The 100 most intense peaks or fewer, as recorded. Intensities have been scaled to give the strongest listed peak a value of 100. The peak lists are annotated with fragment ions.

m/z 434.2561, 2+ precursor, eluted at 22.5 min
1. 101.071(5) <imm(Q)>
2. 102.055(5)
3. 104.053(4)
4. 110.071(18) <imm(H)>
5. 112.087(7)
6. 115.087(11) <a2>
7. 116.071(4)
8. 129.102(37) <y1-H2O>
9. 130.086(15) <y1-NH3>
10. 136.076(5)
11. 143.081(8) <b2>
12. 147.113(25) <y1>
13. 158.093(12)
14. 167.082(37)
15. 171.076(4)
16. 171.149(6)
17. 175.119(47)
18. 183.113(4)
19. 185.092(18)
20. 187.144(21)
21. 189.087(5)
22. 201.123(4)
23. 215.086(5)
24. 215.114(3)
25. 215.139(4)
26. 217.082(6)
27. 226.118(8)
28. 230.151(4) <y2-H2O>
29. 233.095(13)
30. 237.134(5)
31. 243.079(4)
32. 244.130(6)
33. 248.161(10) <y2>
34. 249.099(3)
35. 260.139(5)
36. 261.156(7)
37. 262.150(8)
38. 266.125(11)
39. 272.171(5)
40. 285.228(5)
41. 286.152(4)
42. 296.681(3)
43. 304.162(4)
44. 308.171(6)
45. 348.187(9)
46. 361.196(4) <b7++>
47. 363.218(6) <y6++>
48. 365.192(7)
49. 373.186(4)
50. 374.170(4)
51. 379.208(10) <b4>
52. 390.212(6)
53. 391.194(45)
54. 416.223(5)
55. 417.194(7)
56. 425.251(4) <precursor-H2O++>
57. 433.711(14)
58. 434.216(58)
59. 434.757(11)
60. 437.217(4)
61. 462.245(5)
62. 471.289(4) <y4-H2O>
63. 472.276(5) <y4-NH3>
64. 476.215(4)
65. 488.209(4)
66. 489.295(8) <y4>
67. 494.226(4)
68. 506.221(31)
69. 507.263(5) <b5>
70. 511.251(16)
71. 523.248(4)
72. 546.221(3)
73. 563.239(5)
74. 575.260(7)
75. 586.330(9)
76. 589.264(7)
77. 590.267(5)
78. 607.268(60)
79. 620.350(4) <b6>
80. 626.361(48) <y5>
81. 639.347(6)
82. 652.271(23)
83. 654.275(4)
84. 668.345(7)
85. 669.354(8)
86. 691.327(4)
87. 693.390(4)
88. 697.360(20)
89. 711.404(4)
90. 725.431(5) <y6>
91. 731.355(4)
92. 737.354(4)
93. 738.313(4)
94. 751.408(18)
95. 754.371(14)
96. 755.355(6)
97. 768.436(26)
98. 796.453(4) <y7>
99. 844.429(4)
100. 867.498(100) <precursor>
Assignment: AAVHQLTK - firm
Modifications: none; Elemental formula: C38H66N12O11; Monoisotopic mass: 866.4974 Da; Precursor mass error: +0.3 ppm; Share of listed intensity explained: 30%; From protein: Dihydropteridine reductase (g.10888, A0A1B6F143); Position in protein: 149-156; Residues the ladder does not order: none

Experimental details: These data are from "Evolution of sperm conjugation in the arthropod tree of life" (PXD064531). Conditions of this sample: organism: Cuerna striata; material: spermatostyles (pooled from several males); extract: SDS-PAGE gel slice, in-gel tryptic digest; fraction: gel slice 2. The digest was prepared with trypsin. MS used: Orbitrap Fusion Lumos.